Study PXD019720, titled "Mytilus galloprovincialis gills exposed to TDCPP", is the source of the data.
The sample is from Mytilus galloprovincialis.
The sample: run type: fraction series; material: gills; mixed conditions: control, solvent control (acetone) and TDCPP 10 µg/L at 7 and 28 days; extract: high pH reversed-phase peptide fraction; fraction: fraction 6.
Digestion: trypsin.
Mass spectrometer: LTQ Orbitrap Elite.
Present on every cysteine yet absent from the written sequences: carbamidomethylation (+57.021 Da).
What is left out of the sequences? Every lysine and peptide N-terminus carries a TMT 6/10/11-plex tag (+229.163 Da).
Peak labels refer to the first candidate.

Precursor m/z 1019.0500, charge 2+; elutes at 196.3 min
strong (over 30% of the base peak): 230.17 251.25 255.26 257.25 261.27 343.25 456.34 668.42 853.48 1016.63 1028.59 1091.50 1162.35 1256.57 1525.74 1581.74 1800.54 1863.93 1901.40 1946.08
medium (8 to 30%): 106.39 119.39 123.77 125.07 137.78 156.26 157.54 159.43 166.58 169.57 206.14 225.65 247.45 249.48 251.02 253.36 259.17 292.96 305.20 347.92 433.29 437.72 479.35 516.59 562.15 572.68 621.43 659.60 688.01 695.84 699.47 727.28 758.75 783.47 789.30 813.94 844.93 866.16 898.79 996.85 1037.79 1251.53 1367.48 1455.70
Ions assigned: y2 +GK at 433.29; y5 +FCL at 853.48; y8 +CQD at 1256.57; y11 +PDI at 1581.74; b1 +L at 343.25; b2 +L at 456.34; b4 +PD at 668.42; intact tag at 230.17
Leading candidate: LLPDICQDFCLGK
Probability: 98%
Modified residues: only the fixed ones | Chemical formula: C85[13C]8H151N19[15N]2O25S2 | Calculated mass: 2036.0841 Da | Mass error: +0.7 ppm | Explained intensity: 20% | Species: Mytilus galloprovincialis | Precursor neutral mass: 2036.085 Da | Stretches of unproven order: P3-D4, C6-D8, F9-L11, G12-K13